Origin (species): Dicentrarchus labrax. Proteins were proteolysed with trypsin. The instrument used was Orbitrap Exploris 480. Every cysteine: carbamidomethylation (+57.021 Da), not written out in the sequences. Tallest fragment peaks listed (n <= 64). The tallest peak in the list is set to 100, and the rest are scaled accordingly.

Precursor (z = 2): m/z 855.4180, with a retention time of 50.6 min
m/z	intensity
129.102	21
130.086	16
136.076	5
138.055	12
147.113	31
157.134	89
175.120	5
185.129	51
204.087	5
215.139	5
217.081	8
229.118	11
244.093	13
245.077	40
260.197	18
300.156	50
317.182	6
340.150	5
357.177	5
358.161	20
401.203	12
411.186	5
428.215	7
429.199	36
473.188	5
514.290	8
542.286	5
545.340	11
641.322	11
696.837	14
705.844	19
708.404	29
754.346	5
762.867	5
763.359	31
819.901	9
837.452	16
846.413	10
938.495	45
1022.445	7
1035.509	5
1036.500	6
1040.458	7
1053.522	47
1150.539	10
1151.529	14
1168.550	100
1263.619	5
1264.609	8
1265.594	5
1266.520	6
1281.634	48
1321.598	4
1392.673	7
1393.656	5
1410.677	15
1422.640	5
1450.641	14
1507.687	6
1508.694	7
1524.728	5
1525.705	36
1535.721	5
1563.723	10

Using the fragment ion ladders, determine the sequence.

The neutral mass calculated from the precursor m/z 855.4180 and charge 2+ is 1708.821 Da.

y-ion ladder, read starting at the C-terminus, from H2O plus a proton (19.018):
y1 147.113: +128.095 = K
y2 260.197: +113.084 = L/I
y4 545.340: +285.143 = a gap, perhaps E + R, or V + W
y5 708.404: +163.064 = Y
y6 837.452: +129.048 = E
y7 938.495: +101.043 = T
y8 1053.522: +115.027 = D
y9 1168.550: +115.028 = D
y10 1281.634: +113.084 = L/I
y11 1410.677: +129.043 = perhaps E
y12 1525.705: +115.028 = D
From the final y ion to the full peptide (MH+): 184.12 = a gap, perhaps A + L/I

b-ion series, N-terminus onward, starting at 1.007 (a proton):
b2 185.129: +184.122 = a gap, perhaps A + L/I
b3 300.156: +115.027 = D
b4 429.199: +129.043 = perhaps E
b5 542.286: +113.087 = L/I
b(n) 1321.598: +779.312 = an unresolved gap
b(n) 1450.641: +129.043 = E
b(n) 1563.723: +113.082 = L/I
Spacing between the final b ion and MH+ minus water: 128.10 = K

Between the cleavages of b 1321.598 and y 545.340, by the precursor mass: 156.10 = R

Partial sequence: {184.122}D{129.043}LDDTEYRELK. L is written for L/I.

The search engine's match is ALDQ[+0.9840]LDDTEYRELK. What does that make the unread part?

Gap 184.122 -> AL (184.121)
Gap 129.043 -> Q[+0.9840] (129.043)
The peptide's calculated mass is 1708.816 Da.

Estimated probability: 0.99
Assigned peaks: 147.113 y1 +K; 260.197 y2 +L; 545.340 y4 +RE; 708.404 y5 +Y; 837.452 y6 +E; 938.495 y7 +T; 1053.522 y8 +D; 1168.550 y9 +D; 1281.634 y10 +L; 641.322 y10²⁺; 1410.677 y11 +Q[+0.9840]; 705.844 y11²⁺; 1525.705 y12 +D; 763.359 y12²⁺; 819.901 y13²⁺ +L; 185.129 b2 +AL; 300.156 b3 +D; 429.199 b4 +Q[+0.9840]; 542.286 b5 +L; 1321.598 b11; 1450.641 b12 +E; 1563.723 b13 +L; 129.102 y1-H2O; 130.086 y1-NH3; 1035.509 y8-H2O; 1036.500 y8-NH3; 1150.539 y9-H2O; 1151.529 y9-NH3; 1263.619 y10-H2O; 1264.609 y10-NH3; 1392.673 y11-H2O; 1393.656 y11-NH3; 696.837 y11-H2O²⁺; 1507.687 y12-H2O; 754.346 y12-H2O²⁺; 411.186 b4-H2O; 157.134 a2; 401.203 a4; 514.290 a5; 1422.640 a12; 1535.721 a13; 846.413 parent-H2O²⁺; 217.081 int. DT; 229.118 int. LD; 245.077 int. DQ[+0.9840]; 358.161 int. LDQ[+0.9840]; 473.188 int. DQ[+0.9840]LD; 136.076 imm(Y); 1508.694 y12-H2O+i